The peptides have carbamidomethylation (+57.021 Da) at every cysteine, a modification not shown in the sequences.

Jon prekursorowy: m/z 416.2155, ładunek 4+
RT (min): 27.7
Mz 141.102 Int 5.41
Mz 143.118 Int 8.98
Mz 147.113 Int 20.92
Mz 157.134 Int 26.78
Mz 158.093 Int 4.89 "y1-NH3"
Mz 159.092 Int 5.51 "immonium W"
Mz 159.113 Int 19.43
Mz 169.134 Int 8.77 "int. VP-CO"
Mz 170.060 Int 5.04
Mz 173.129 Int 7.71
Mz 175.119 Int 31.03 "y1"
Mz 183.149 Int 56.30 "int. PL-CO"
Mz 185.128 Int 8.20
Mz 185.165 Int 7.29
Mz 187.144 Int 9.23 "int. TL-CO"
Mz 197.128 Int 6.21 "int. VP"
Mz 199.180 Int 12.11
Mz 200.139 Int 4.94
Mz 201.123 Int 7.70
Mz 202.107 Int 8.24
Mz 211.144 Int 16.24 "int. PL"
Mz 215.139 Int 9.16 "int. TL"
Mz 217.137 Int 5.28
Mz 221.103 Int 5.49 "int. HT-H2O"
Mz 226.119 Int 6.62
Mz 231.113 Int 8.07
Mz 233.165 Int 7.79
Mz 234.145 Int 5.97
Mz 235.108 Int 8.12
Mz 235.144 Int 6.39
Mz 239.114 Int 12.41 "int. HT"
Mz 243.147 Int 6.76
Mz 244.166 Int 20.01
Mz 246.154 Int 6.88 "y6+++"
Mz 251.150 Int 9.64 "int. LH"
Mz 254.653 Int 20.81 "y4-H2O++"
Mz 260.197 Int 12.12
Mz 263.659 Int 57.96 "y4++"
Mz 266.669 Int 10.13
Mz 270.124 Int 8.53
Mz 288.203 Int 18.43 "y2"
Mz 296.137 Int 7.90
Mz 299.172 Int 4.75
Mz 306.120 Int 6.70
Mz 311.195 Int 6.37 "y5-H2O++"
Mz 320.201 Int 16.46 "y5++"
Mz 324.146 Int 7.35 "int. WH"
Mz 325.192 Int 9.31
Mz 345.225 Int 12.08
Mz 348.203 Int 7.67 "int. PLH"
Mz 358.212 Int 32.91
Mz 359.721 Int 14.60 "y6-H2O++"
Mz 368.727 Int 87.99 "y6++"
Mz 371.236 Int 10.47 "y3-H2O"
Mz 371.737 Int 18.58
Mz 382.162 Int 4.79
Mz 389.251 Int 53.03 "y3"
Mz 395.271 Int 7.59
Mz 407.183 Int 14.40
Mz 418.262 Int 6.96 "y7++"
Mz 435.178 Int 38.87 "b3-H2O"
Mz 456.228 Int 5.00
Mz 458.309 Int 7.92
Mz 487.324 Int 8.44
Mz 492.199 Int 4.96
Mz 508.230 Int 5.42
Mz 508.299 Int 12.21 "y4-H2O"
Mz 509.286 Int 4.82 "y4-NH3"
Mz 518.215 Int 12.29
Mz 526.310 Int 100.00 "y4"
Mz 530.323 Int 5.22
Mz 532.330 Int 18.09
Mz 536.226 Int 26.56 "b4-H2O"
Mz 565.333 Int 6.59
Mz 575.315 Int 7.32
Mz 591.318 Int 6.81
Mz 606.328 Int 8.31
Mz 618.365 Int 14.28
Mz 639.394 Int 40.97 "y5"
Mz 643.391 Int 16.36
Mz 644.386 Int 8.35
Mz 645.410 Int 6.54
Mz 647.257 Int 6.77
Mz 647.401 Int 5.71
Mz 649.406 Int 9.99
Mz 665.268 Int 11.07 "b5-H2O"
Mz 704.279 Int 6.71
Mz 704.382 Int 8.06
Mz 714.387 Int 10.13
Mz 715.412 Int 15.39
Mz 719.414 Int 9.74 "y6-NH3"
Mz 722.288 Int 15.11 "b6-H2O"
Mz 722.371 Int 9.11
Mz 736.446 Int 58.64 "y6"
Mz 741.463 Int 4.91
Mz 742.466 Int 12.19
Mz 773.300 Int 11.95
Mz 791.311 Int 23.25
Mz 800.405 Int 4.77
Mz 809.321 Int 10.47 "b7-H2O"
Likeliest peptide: EWHTEGSVPLHTLR - 99%
Modifications: none | Formula: C74H112N22O22 | Theoretical neutral mass: 1660.8322 Da | Error: +0.4 ppm | Backbone bonds with an ion: 7 of 13 | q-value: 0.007

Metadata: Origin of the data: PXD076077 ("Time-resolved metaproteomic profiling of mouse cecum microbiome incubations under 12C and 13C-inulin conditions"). Proteins were proteolysed with trypsin. Mass spectrometer Orbitrap Fusion, fragmentation HCD.